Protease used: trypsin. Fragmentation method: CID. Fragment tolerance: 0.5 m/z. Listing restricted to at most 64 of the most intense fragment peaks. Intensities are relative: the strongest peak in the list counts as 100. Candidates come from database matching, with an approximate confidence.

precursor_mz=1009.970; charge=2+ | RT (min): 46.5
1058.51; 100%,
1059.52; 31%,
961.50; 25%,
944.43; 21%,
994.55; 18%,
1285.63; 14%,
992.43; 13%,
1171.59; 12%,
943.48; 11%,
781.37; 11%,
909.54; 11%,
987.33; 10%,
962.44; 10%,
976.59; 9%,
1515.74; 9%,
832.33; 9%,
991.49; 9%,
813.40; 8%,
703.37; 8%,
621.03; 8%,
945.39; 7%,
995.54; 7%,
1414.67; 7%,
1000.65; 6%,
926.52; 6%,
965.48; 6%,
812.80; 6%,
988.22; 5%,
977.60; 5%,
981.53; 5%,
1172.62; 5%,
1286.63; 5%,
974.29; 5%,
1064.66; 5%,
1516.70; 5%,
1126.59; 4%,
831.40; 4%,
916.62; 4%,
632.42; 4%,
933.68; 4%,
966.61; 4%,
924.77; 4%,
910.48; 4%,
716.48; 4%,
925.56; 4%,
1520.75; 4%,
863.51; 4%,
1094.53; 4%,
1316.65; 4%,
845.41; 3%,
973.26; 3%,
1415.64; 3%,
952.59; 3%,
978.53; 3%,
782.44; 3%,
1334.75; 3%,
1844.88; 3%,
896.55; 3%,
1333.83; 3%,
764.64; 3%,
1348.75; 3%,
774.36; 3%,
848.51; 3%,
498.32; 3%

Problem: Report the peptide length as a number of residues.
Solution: Peptide length = 18 residues.

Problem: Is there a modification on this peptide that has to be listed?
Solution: No reportable modification.

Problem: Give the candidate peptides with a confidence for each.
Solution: AVGEFTENLPEEAQDDVR
Probability: 0.99
Alternative assignments: none

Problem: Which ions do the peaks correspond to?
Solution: 632.42: y5; 703.37: y6; 832.33: y7; 1058.51: y9; 1171.59: y10; 1285.63: y11; 1414.67: y12; 896.55: y15(2+); 848.51: b8; 1316.65: b12; 1844.88: b17; 965.48: y17-H2O(2+); 716.48: b7-H2O; 831.40: b8-NH3; 943.48: b9-H2O or y8-H2O; 944.43: b9-NH3 or y8-NH3; 961.50: y8 or b9; 1515.74: y13 or b14; 1059.52: y9 M+1; 1172.62: y10 M+1; 1286.63: y11 M+1; 1415.64: y12 M+1